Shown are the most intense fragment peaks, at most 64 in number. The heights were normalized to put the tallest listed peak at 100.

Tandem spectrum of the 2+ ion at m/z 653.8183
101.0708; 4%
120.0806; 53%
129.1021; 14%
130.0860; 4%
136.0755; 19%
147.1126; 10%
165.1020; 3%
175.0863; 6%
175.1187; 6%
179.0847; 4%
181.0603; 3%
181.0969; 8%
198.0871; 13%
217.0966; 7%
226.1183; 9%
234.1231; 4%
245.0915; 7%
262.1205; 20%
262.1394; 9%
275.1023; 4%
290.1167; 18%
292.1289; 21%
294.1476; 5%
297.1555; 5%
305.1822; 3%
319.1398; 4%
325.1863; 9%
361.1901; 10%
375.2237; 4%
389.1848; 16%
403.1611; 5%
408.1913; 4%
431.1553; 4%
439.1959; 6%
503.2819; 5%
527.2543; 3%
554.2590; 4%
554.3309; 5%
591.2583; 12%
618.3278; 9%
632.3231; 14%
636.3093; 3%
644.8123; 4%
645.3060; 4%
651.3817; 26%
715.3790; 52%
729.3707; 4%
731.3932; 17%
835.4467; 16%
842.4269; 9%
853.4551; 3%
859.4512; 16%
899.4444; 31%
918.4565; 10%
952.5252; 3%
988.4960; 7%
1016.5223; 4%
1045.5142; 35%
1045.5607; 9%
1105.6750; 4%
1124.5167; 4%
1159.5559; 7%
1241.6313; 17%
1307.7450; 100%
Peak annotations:
m/z 147.1126: y1
m/z 262.1394: y2
m/z 375.2237: y3
m/z 503.2819: y4
m/z 632.3231: y5
m/z 731.3932: y6
m/z 859.4512: y7
m/z 988.4960: y8
m/z 1159.5559: y10
m/z 262.1205: b2
m/z 319.1398: b3
m/z 129.1021: y1-H2O
m/z 130.0860: y1-NH3
m/z 842.4269: y7-NH3
m/z 245.0915: b2-NH3
m/z 431.1553: b4-NH3
m/z 234.1231: a2
m/z 644.8123: p-H2O^2
m/z 645.3060: p-NH3^2
m/z 101.0708: imm. Q
m/z 120.0806: imm. F
Best hit: FNGEQVEQLDK (prob. 0.99)
Precursor mass error: +1.5 ppm
Share of listed intensity explained: 29%
Backbone bonds with an ion: 10 of 10
Order not fixed by the main ion series: none

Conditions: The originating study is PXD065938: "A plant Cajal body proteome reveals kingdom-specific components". The analysed material came from Nicotiana benthamiana. Experimental condition: material: leaf nuclear fractions and isolated Cajal bodies; extract: fluorescence-activated sorted nuclei and particles, crosslink reversed; method: label-free, Orbitrap Exploris 480, top20 HCD; pooled peak list. The sample was digested using trypsin. These are deconvoluted peaks, so an ion of higher charge, the precursor included, can appear at its 1+ m/z.